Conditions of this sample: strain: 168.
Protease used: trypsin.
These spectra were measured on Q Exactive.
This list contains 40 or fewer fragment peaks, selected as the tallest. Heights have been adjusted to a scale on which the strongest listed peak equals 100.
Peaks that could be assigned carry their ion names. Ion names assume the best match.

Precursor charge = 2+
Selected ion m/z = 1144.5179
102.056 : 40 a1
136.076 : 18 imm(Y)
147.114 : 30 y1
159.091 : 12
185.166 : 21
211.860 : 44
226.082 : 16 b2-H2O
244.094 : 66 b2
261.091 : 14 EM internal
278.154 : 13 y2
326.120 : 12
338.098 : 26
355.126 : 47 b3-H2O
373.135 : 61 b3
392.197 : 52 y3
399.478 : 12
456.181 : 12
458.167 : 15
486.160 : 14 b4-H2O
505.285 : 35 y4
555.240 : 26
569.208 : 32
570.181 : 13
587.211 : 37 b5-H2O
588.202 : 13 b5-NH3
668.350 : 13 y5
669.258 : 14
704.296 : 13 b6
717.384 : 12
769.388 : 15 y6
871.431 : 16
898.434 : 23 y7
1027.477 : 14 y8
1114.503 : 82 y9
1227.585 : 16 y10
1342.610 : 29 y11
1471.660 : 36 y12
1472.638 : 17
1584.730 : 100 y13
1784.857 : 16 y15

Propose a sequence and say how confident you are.
ENEMTVLEDISEETYLNMK
Confidence: 0.99
Could also be: none

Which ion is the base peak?
The annotation at m/z 1584.730 is y13, which stands for the last 13 residues (LEDISEETYLNMK), charge 1+.

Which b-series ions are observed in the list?
b2, b3 and b6.

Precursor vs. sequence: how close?
Theory gives m/z 1144.5191; the error is then -1.0 ppm.

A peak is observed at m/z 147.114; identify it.
m/z: 147.114 | Ion: y1 | Description: the last residue (K), charge 1+